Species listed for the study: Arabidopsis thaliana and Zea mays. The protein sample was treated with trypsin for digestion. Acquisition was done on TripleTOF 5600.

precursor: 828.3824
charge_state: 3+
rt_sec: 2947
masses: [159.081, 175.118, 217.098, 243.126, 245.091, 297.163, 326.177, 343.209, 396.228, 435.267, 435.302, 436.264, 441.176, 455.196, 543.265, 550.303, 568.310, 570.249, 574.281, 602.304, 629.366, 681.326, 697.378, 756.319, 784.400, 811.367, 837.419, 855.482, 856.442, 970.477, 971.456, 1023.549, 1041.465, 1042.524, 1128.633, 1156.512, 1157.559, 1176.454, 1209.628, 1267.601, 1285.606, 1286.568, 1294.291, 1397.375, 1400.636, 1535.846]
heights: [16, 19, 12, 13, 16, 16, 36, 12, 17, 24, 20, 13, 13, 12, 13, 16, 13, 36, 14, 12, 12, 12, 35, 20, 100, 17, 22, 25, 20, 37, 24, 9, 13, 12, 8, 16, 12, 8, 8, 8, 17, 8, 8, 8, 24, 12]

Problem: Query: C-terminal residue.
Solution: Arginine (R).

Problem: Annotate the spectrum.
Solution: 175.12 [y1] | 297.16 [b4-H2O] | 326.18 [internal-PLD] | 396.23 [b5-H2O] | 435.27 [y3] | 436.26 [y3 13C] | 543.27 [b6] | 550.30 [y4] | 570.25 [y10-NH3++] | 697.38 [y5] | 784.40 [y6] | 837.42 [y7-H2O] | 970.48 [b10] | 1041.47 [y9] | 1156.51 [y10] | 1267.60 [y11-H2O] | 1285.61 [y11] | 1400.64 [y12]

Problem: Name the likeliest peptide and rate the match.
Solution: AAATVENSEPLDEDADASFDLFR, 99%

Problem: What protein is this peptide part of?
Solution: Protein DEFECTIVE IN EXINE FORMATION 1 (DEX1, A0A317YC86, Zea mays), residues 299 to 321; it is shared, with other genes numbering 2.